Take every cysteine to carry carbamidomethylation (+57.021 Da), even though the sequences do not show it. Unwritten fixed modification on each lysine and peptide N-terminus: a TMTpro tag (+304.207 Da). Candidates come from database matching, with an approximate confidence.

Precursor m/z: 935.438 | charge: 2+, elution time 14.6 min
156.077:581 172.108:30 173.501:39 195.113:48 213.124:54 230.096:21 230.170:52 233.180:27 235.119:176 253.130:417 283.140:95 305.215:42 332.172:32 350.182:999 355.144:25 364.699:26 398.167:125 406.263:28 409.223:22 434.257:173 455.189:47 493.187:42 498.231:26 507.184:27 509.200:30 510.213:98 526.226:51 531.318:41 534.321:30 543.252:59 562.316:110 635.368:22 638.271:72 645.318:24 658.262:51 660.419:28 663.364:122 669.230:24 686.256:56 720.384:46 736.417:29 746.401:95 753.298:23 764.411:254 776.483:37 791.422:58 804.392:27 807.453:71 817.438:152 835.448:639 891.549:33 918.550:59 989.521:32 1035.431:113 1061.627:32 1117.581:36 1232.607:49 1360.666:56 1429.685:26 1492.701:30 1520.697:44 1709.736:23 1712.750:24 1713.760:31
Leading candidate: EQTTAPGQDGACPPH (confident)
Molecular formula: C71[13C]7H121N21[15N]2O28S
Intensity explained: 82%
Bonds covered: 12 of 14
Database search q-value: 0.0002
Neutral mass: 1868.861 Da
Order not fixed by the main ion series: P6-G7, G10-A11
Fragment assignments: 156.08 (y1 +H), 253.13 (y2 +P), 350.18 (y3 +P), 510.21 (y4 +C), 638.27 (y6 +GA), 753.30 (y7 +D), 1035.43 (y10 +PGQ), 434.26 (b1 +E), 562.32 (b2 +Q), 663.36 (b3 +T), 764.41 (b4 +T), 835.45 (b5 +A), 989.52 (b7 +PG), 1117.58 (b8 +Q), 1232.61 (b9 +D), 1360.67 (b11 +GA), 1520.70 (b12 +C), 235.12 (y2-H2O), 332.17 (y3-H2O), 746.40 (b4-H2O), 817.44 (b5-H2O), 406.26 (a1), 534.32 (a2), 635.37 (a3), 736.42 (a4), 807.45 (a5), 1492.70 (a12), 195.11 (internal PP), 283.14 (internal PGQ), 355.14 (internal CPP), 398.17 (internal PGQD), 455.19 (internal PGQDG), 526.23 (internal PGQDGA), 305.22 (tag ion)

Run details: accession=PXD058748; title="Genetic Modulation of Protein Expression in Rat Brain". The sample material stems from Rattus norvegicus. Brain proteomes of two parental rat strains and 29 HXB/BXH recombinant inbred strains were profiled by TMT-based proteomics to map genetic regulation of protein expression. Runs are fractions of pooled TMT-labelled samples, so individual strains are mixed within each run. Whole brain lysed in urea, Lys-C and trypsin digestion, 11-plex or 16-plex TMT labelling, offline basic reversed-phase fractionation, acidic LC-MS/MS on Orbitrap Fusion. Conditions of this sample: material: whole brain. The peptides come from proteins digested with trypsin. For these measurements the instrument was Orbitrap Fusion and fragmentation was done by HCD.